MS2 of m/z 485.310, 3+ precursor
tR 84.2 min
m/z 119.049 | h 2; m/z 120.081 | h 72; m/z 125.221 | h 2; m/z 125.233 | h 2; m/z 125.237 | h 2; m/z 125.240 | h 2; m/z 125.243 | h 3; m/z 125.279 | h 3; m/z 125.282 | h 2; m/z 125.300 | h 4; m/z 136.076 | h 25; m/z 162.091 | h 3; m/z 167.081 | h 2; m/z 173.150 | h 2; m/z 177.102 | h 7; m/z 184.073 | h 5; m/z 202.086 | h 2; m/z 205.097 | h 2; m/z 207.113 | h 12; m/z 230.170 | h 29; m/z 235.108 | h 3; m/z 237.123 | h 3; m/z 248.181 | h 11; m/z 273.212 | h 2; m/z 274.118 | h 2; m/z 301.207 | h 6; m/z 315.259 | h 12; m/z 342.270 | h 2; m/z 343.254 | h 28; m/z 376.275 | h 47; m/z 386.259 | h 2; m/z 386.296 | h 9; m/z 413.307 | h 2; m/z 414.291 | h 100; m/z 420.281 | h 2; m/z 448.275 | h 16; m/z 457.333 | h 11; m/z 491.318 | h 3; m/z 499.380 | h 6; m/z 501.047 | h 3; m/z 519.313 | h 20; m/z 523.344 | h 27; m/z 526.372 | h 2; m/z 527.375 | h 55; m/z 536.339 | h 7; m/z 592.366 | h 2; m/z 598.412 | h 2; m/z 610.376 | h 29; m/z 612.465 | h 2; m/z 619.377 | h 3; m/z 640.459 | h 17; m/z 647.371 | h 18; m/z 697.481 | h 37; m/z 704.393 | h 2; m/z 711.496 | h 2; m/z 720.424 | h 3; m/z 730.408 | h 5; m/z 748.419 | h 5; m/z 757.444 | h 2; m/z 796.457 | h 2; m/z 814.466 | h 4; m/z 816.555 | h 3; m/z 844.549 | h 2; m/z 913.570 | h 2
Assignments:
| m/z | ion |
|---|---|
| 376.275 | y1 +K(+229.16) |
| 523.344 | y2 +F |
| 610.376 | y3 +S |
| 757.444 | y4 +F |
| 814.466 | y5 +G |
| 343.254 | b1 +(+229.16)-I |
| 414.291 | b2 +A |
| 527.375 | b3 +L |
| 640.459 | b4 +L |
| 697.481 | b5 +G |
| 844.549 | b6 +F |
| 592.366 | y3-H2O |
| 796.457 | y5-H2O |
| 913.570 | b7-H2O |
| 315.259 | a1 |
| 386.296 | a2 |
| 499.380 | a3 |
| 612.465 | a4 |
| 816.555 | a6 |
| 177.102 | internal-GF-CO |
| 205.097 | internal-GF |
| 207.113 | internal-FS-CO |
| 235.108 | internal-FS |
| 120.081 | immonium F |
| 230.170 | cleaved tag |
Best candidate: (+229.16)-IALLGFSFK(+229.16) [almost certain]
Modifications: a TMT 6/10/11-plex tag on the N-terminus and a TMT 6/10/11-plex tag on K9
Intensity explained: 73%
Backbone bonds with an ion: 8 of 8
Source protein: UDP-glucose 6-dehydrogenase (UGDH, A0A8C5BIU9)
Protein's organism: Gadus morhua
Precursor neutral mass: 1452.908 Da
Order taken from the database: none

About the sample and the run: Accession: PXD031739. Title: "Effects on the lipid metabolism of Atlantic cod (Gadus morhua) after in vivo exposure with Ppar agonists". organism=Gadus morhua. Recorded for this sample: material: liver. The sample was digested using trypsin. Instrument: Q Exactive; fragmentation: HCD.